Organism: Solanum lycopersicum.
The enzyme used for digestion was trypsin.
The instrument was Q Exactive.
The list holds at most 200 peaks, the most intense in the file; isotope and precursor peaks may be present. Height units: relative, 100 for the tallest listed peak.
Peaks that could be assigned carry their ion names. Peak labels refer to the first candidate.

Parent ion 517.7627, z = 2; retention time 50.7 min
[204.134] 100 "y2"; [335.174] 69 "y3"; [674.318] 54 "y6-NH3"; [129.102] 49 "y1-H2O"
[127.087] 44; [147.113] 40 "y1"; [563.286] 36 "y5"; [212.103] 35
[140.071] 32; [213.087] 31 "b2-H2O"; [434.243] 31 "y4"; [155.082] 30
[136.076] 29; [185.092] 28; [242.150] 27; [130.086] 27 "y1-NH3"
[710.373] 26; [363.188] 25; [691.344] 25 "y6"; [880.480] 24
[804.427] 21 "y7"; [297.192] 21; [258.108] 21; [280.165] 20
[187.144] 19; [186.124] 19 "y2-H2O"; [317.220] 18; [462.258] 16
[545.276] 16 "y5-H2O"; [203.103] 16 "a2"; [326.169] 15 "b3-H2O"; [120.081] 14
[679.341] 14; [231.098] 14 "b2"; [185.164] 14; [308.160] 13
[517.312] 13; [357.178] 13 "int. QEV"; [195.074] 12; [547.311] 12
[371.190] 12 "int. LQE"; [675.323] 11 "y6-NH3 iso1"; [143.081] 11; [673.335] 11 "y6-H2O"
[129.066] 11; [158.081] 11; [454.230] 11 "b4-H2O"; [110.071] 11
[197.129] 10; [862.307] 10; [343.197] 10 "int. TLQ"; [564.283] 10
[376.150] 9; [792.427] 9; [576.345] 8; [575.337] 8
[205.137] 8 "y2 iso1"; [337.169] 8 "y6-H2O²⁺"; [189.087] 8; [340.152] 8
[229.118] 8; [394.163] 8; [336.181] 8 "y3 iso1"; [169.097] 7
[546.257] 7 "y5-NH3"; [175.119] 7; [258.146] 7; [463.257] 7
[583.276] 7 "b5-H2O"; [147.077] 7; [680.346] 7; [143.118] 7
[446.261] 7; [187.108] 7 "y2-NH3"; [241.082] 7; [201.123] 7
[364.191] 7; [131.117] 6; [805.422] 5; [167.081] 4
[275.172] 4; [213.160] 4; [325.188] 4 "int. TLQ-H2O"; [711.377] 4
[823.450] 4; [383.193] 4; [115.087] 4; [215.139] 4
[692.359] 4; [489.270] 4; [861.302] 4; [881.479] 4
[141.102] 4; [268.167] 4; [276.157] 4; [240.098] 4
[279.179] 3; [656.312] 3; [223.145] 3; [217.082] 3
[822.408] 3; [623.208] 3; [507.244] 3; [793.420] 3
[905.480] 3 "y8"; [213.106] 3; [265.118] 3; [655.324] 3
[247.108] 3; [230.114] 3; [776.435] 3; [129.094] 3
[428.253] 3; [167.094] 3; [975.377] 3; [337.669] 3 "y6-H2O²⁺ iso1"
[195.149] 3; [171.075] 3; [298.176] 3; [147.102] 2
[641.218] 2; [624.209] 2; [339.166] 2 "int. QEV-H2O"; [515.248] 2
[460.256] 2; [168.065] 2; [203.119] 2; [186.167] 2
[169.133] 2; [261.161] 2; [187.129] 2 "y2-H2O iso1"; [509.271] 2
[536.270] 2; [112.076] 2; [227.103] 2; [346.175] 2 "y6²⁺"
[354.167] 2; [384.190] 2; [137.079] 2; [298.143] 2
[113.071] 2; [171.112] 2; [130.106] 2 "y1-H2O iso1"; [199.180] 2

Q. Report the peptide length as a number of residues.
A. The peptide has 9 residues.

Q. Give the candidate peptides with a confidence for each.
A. ETLQEVMGK
P(correct): 99%
Close rivals: none close

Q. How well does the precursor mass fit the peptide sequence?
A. The mass error is -0.5 ppm, as the calculated m/z is 517.7630.

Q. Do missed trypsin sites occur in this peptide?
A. Zero.